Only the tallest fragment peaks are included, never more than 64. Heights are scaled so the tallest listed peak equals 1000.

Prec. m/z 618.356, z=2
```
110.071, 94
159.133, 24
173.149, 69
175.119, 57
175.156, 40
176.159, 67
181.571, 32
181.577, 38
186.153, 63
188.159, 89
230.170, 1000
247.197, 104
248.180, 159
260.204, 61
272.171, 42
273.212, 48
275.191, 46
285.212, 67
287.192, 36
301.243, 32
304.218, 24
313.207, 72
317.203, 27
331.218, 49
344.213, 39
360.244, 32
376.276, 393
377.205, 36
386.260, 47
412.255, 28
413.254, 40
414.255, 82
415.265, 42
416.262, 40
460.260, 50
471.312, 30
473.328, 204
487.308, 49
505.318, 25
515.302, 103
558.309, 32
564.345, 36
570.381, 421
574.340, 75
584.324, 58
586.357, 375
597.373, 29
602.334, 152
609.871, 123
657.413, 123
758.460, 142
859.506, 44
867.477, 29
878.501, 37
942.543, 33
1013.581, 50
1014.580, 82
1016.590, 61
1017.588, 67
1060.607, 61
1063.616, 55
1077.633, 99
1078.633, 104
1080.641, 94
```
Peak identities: 230.170 -> cleaved tag; 376.276 -> y(1); 377.205 -> b(1); 414.255 -> b(2)-CH4SO; 473.328 -> y(2); 515.302 -> b(3)-CH4SO; 570.381 -> y(3); 586.357 -> prec-CH4SO++; 602.334 -> b(4)-CH4SO; 657.413 -> y(4); 758.460 -> y(5); 859.506 -> y(6)
Matches:
- [TMT6plex]-M[Oxidation]TTSPPK[TMT6plex]	secure, 99%
Elemental formula: C48[13C]8H96N10[15N]2O16S
Theoretical neutral mass: 1234.6997 Da
Intensity explained: 52%
Bond coverage: 6 of 6
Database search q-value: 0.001
Species: Mus musculus
Order not shown by the fragments: none

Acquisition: The sample was sourced from Mus musculus. Recorded for this sample: strain: C57BL/6J background; material: hippocampus; time: postnatal day 20; extract: total proteome (phospho-enrichment flow-through), high-pH reversed-phase fraction; tmt mix: 5 control and 5 Ndr1/2 double knockout hippocampi; fraction: high-pH fraction 4. Protein digestion was performed with trypsin. Mass spectrometer Orbitrap Eclipse, fragmentation HCD.